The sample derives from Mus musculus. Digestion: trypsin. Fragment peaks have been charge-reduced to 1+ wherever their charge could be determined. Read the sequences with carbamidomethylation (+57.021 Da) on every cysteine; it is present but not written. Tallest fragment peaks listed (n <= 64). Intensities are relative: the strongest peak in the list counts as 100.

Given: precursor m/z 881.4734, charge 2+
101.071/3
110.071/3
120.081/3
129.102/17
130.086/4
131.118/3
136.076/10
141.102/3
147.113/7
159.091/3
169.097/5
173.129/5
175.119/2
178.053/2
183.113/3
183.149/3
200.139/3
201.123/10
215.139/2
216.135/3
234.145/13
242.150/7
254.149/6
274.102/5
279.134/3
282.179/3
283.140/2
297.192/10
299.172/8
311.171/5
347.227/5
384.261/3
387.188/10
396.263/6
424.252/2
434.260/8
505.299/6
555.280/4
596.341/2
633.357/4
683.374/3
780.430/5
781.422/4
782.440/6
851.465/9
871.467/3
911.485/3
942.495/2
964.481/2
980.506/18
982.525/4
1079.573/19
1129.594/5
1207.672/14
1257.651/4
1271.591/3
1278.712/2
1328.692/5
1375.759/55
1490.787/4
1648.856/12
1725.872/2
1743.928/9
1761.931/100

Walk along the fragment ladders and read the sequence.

Precursor m/z 881.4734 at 2+ works out to 1760.932 Da neutral mass.

Reading the y ions from the C-terminus, with water plus a proton (19.018) as the start:
y1 147.113: +128.095 = K
y2 234.145: +87.032 = S
y3 347.227: +113.082 = L/I
y4 434.260: +87.033 = S
y5 505.299: +71.039 = A
y6 633.357: +128.058 = Q
y7 780.430: +147.073 = F
y8 851.465: +71.035 = A
y9 980.506: +129.041 = E
y10 1079.573: +99.067 = V
y11 1207.672: +128.099 = K
y12 1278.712: +71.040 = A
y13 1375.759: +97.047 = P
y14 1490.787: +115.028 = D
y16 1648.856: +158.069 = a gap, perhaps A + S, or G + T
Difference between MH+ and the last y ion: 113.08 = L/I

In the b series, reading runs from the N-terminus and begins at a proton (1.007):
b2 201.123: +200.116 = a gap, perhaps L/I + S, or T + V
b ion 387.188: +186.065 = a gap, perhaps W, or A + D, or E + G
b ion 555.280: +168.092 = a gap, perhaps A + P
b ion 683.374: +128.094 = K
b ion 782.440: +99.066 = V
b ion 911.485: +129.045 = E
b ion 982.525: +71.040 = A
b ion 1129.594: +147.069 = F
b ion 1257.651: +128.057 = Q
b ion 1328.692: +71.041 = A

Given the precursor mass, the b ion at 201.123 and the y ion at 1648.856 break bonds that are 87.03 apart: S
Given the precursor mass, the b ion at 201.123 and the y ion at 1490.787 break bonds that are 71.04 apart: A

The peptide matched here is ISADPAKVEAFQASLSK; its mass is calculated as 1760.931 Da. The steps do not tell L from I, so the letters chosen there are not shown by the ladders.

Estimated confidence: 0.99
Identified fragments: 101.071: immonium Q, 120.081: immonium F, 129.102: y1-H2O, 130.086: y1-NH3, 141.102: int(PA-CO), 147.113: y1, 169.097: int(PA), 173.129: a2, 183.113: b2-H2O, 200.139: int(AK), 201.123: b2, 216.135: y2-H2O, 234.145: y2, 254.149: b3-H2O, 274.102: int(SAD), 297.192: int(PAK), 347.227: y3, 387.188: b4, 396.263: int(PAKV), 434.260: y4, 505.299: y5, 555.280: b6, 596.341: int(PAKVEA), 633.357: y6, 683.374: b7, 780.430: y7, 781.422: y15 2+, 782.440: b8, 851.465: y8, 911.485: b9, 980.506: y9, 982.525: b10, 1079.573: y10, 1129.594: b11, 1207.672: y11, 1257.651: b12, 1278.712: y12, 1328.692: b13, 1375.759: y13, 1490.787: y14, 1648.856: y16, 1761.931: precursor